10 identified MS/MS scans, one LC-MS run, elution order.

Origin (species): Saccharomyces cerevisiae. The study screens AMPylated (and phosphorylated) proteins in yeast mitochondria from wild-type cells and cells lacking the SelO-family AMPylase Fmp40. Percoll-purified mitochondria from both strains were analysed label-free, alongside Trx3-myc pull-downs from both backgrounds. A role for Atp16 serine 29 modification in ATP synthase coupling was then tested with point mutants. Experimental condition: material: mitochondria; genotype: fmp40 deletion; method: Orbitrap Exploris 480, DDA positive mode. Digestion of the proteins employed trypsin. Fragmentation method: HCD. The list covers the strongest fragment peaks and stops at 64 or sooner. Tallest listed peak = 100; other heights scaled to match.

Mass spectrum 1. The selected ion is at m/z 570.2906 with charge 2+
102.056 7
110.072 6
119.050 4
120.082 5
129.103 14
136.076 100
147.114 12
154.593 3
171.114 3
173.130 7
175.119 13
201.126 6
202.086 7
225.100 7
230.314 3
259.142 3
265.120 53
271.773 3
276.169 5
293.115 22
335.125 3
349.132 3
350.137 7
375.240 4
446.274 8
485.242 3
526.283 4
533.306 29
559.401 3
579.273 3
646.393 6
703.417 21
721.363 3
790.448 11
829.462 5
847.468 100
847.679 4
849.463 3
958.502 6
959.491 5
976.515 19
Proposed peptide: YEGSGLSAVTR (99%)
Monoisotopic mass: 1138.5619 Da
Error: +4.2 ppm
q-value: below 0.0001
Organism: Saccharomyces cerevisiae
Ions assigned: 102.056 = imm. E, 136.076 = imm. Y, 171.114 = internal-GL, 173.130 = internal-LS-CO, 175.119 = y1+, 201.126 = internal-LS, 259.142 = y2-NH3+, 265.120 = a2+, 276.169 = y2+, 293.115 = b2+, 350.137 = b3+, 375.240 = y3+, 446.274 = y4+, 533.306 = y5+, 646.393 = y6+, 703.417 = y7+, 790.448 = y8+, 829.462 = y9-H2O+, 847.468 = y9+, 958.502 = y10-H2O+, 959.491 = y10-NH3+, 976.515 = y10+

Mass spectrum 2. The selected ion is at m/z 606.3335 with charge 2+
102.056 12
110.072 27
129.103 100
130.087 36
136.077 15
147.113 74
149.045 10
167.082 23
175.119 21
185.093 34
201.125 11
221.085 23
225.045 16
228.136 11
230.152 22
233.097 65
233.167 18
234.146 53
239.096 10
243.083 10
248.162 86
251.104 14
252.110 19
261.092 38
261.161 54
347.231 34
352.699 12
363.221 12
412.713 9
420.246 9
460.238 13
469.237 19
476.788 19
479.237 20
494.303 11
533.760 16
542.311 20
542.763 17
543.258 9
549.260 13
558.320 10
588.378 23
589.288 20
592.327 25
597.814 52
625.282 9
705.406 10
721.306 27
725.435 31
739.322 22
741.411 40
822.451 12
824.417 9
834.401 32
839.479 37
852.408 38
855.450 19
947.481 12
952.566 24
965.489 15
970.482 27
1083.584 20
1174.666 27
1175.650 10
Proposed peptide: KLDNPAIGPMR (90%)
Monoisotopic mass: 1210.6492 Da
Error: +2.7 ppm
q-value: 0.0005
Organism: Saccharomyces cerevisiae
Ions assigned: 175.119 = y1+, 460.238 = y4+, 597.814 = parent-NH3++, 741.411 = y7+, 855.450 = y8+, 970.482 = y9+

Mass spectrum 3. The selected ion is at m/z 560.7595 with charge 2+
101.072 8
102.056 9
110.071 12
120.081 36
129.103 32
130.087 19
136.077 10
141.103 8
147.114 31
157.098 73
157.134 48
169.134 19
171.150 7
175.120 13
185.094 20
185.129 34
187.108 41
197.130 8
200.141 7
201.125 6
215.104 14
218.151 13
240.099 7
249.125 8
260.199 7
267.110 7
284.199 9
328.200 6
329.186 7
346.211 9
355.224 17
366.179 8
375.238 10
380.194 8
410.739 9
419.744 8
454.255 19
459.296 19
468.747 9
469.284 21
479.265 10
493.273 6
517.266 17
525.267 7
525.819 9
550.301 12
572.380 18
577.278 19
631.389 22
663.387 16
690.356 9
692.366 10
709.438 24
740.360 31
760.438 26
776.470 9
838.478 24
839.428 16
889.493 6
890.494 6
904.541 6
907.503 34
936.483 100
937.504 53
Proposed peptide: [Acetyl]-MEQINSNSR (90%)
Monoisotopic mass: 1119.4979 Da
Error: +5.9 ppm
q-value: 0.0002
Organism: Saccharomyces cerevisiae
Ions assigned: 101.072 = imm. Q, 102.056 = imm. E, 175.120 = y1+, 577.278 = y5+, 690.356 = y6+

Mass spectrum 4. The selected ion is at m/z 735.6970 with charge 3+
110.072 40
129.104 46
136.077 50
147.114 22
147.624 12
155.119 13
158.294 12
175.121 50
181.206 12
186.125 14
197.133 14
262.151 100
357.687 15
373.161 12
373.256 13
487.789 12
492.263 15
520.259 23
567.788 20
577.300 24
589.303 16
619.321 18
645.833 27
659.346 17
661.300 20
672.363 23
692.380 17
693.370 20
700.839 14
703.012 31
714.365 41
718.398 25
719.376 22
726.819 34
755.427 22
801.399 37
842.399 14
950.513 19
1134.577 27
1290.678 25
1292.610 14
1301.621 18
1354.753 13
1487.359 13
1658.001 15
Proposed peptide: VPEGHVWVTGDNLSHSLDSR (90%)
Monoisotopic mass: 2204.0610 Da
Error: +3.7 ppm
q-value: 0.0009
Organism: Saccharomyces cerevisiae
Ions assigned: 110.072 = imm. H, 175.121 = y1+, 197.133 = b2+, 262.151 = y2+, 357.687 = y6++, 492.263 = a5+, 520.259 = b5+, 577.300 = y5+, 589.303 = b11++, 619.321 = b6+, 700.839 = y13++, 714.365 = y6+, 801.399 = y7+, 1301.621 = y12+

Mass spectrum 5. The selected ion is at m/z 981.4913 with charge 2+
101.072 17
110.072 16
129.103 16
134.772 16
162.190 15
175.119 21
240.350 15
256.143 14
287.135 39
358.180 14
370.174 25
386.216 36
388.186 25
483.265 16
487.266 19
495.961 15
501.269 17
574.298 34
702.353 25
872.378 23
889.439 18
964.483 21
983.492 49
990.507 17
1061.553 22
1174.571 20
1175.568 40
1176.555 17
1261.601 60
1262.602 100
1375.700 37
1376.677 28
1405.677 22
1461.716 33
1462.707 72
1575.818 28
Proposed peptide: TGQTLSISNATWQSTPNR (99%)
Monoisotopic mass: 1960.9603 Da
Error: +4.0 ppm
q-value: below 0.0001
Organism: Saccharomyces cerevisiae
Ions assigned: 101.072 = imm. Q, 175.119 = y1+, 287.135 = b3+, 370.174 = b4-H2O+, 386.216 = y3+, 388.186 = b4+, 483.265 = b5-H2O+, 487.266 = y4+, 501.269 = b5+, 574.298 = y5+, 702.353 = y6+, 1174.571 = y10+, 1261.601 = y11+, 1461.716 = y13+

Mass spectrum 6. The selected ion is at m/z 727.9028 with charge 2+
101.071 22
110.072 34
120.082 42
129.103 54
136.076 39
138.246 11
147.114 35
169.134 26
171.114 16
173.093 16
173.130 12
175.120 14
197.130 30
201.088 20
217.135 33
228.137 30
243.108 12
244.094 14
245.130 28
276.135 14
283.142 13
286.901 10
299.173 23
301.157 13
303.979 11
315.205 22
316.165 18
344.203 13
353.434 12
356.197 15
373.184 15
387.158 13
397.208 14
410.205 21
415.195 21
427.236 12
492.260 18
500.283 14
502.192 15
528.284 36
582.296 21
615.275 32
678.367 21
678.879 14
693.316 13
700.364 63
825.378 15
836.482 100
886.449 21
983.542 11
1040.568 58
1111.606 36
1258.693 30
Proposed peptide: VPFAGFPVHQLSR (99%)
Monoisotopic mass: 1453.7830 Da
Error: +5.5 ppm
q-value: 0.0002
Organism: Saccharomyces cerevisiae
Ions assigned: 101.071 = imm. Q, 110.072 = imm. H, 120.082 = imm. F, 169.134 = a2+, 175.120 = y1+, 197.130 = b2+, 276.135 = internal-FAG, 316.165 = internal-PFA, 344.203 = b3+, 678.367 = y12++, 836.482 = y7+, 983.542 = y8+, 1040.568 = y9+, 1111.606 = y10+

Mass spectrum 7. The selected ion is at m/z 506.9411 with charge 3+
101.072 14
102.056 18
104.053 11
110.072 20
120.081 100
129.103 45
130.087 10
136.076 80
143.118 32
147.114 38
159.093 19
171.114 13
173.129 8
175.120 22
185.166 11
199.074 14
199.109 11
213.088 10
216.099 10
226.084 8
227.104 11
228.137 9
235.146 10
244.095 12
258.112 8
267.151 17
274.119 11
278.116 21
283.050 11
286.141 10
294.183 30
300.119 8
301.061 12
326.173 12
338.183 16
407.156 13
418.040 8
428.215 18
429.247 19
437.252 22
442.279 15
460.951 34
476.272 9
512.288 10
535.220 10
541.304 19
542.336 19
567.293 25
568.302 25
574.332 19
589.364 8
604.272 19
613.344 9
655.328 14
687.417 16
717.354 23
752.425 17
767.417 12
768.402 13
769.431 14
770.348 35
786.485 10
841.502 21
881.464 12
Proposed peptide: KSPDLPEYLDTIK (99%)
Monoisotopic mass: 1517.7977 Da
Error: +2.5 ppm
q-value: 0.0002
Organism: Saccharomyces cerevisiae
Ions assigned: 102.056 = imm. E, 129.103 = y1-H2O+, 130.087 = y1-NH3+, 136.076 = imm. Y, 147.114 = y1+, 199.109 = b2-NH3+, 428.215 = b4+, 476.272 = y4+, 541.304 = b5+, 589.364 = y5+, 752.425 = y6+, 881.464 = y7+

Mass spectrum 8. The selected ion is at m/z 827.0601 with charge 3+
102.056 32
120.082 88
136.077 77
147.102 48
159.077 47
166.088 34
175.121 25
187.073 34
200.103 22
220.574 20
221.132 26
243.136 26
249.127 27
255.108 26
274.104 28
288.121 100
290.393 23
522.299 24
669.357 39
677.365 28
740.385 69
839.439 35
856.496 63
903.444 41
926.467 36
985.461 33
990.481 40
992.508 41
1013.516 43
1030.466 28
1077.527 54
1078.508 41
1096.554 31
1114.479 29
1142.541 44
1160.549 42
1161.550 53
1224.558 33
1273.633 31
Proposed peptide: TGEIAAGDEANILM[Oxidation]SSYAM[Oxidation]VFTR (90%)
Monoisotopic mass: 2478.1407 Da
Error: +7.2 ppm
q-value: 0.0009
Organism: Saccharomyces cerevisiae
Ions assigned: 102.056 = imm. E, 120.082 = imm. F, 136.077 = imm. Y, 159.077 = b2+, 175.121 = y1+, 200.103 = internal-AAG, 288.121 = b3+, 522.299 = y4+, 669.357 = y5+, 740.385 = y6+, 903.444 = y7+, 990.481 = y8+, 1013.516 = y9-CH4SO+, 1077.527 = y9+, 1142.541 = b12+, 1160.549 = y10-CH4SO+, 1161.550 = y10-CH4SO+ isotope, 1224.558 = y10+, 1273.633 = y11-CH4SO+

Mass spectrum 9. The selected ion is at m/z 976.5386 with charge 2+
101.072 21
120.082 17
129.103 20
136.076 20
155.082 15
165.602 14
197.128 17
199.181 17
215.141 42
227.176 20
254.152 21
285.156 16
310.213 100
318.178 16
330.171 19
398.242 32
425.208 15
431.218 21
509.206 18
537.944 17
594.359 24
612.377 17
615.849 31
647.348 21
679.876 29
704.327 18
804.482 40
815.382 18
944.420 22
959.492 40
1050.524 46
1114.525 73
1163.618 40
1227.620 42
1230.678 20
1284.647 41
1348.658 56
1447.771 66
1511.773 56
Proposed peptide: LTIIGGGIIGLEM[Oxidation]GSVYSR (90%)
Monoisotopic mass: 1951.0448 Da
Error: +9.1 ppm
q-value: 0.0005
Organism: Saccharomyces cerevisiae
Ions assigned: 136.076 = imm. Y, 197.128 = b2-H2O+, 215.141 = b2+, 285.156 = internal-IGGG, 310.213 = b3-H2O+, 594.359 = b7-H2O+, 612.377 = b7+, 815.382 = y7+, 944.420 = y8+, 1114.525 = y10+, 1163.618 = y11-CH4SO+, 1227.620 = y11+, 1447.771 = y15-CH4SO+, 1511.773 = y15+

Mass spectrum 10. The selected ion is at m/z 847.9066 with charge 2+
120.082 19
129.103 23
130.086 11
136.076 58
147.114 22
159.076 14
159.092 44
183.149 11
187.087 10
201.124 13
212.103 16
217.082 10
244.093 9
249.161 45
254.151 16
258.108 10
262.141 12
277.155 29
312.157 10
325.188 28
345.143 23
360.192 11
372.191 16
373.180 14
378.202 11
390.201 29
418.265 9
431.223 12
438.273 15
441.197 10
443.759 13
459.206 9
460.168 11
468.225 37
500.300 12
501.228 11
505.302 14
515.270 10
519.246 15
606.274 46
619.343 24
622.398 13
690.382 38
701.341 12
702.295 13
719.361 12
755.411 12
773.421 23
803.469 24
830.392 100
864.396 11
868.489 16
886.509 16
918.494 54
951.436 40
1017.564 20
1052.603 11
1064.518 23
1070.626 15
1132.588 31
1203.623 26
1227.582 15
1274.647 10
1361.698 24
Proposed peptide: [Gln->pyro-Glu]-QAVWYISYGEWGPR (90%)
Monoisotopic mass: 1693.7889 Da
Error: +5.8 ppm
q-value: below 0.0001
Organism: Saccharomyces cerevisiae
Ions assigned: 136.076 = imm. Y, 159.092 = imm. W, 254.151 = a3+, 468.225 = b4+, 515.270 = y4+, 701.341 = y6+, 864.396 = y7+, 951.436 = y8+, 1064.518 = y9+, 1227.582 = y10+